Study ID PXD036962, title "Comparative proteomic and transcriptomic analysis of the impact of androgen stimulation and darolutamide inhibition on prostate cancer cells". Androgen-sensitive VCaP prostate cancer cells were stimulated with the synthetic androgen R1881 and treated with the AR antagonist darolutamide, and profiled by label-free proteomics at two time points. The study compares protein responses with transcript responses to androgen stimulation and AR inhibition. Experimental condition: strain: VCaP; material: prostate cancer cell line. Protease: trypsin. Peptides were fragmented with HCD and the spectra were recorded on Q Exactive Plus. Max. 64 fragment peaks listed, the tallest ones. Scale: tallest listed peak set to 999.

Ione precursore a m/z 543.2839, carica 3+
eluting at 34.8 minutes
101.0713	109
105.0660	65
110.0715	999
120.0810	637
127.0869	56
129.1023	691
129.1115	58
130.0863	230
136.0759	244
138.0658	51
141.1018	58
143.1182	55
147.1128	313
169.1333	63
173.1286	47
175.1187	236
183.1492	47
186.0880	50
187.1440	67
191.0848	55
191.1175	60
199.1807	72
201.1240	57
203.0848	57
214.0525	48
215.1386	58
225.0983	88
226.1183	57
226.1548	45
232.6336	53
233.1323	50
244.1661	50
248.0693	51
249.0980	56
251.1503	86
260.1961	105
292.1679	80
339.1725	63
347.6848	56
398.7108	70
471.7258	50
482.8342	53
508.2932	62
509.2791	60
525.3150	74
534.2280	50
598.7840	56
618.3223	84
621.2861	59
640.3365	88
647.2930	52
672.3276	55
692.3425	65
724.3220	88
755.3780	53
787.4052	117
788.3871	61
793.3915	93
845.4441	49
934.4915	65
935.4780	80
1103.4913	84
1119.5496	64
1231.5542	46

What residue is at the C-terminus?
Lysine, written K.

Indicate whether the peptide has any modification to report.
No, none to report.

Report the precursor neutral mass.
M = (m/z − 1.00728) × 3 = 1626.830 Da.

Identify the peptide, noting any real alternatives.
KGVSHGQFFDQHLK
P(correct): 99%

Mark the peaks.
ion	m/z
y1	147.1128
y2	260.1961
y4	525.3150
y5	640.3365
y6	787.4052
y7	934.4915
y9	1119.5496
y11²⁺	672.3276
b5	509.2791
b7²⁺	347.6848
y1-H2O	129.1023
y1-NH3	130.0863
y4-NH3	508.2932
b7-NH3²⁺	339.1725
GQ internal	186.0880
SH internal	225.0983
HL internal	251.1503
imm Q	101.0713
imm H	110.0715
imm F	120.0810

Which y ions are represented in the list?
y1, y2, y4, y5, y6, y7, y9 and y11.